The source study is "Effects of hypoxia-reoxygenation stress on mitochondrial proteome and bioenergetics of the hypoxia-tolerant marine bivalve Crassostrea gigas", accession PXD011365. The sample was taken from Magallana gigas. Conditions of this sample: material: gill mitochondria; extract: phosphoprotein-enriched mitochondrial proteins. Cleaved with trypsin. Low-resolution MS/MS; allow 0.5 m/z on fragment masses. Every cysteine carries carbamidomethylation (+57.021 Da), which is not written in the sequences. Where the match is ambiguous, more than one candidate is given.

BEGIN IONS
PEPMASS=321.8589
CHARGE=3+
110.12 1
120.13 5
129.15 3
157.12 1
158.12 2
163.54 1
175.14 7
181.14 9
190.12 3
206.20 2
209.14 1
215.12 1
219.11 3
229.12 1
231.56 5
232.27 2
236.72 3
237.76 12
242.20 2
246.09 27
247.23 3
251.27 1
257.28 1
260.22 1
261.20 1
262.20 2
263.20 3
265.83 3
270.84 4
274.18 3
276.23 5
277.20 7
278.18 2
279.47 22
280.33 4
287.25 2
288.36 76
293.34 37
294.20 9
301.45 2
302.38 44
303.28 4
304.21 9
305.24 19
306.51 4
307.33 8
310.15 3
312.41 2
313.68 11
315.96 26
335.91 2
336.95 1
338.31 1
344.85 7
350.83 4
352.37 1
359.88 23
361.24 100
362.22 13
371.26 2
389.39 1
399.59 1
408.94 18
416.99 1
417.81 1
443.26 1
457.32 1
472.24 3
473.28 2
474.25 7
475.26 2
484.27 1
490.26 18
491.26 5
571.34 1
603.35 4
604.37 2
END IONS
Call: FKLTLDAR (high)
PTMs: none; Explained intensity: 68%; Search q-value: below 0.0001; Measured neutral mass: 962.555 Da; Residues the ladder does not order: none
What each peak is: 158.12 y1-NH3, 175.14 y1, 181.14 y3++, 237.76 y4++, 246.09 y2, 276.23 b2, 288.36 y5++, 293.34 b5-H2O++, 302.38 b5++, 315.96 precursor-H2O+++, 344.85 y6++, 359.88 b6++, 361.24 y3 or a3, 371.26 b3-H2O, 408.94 y7++, 474.25 y4, 475.26 y4 13C, 490.26 b4, 491.26 b4 13C, 603.35 b5, 604.37 b5 13C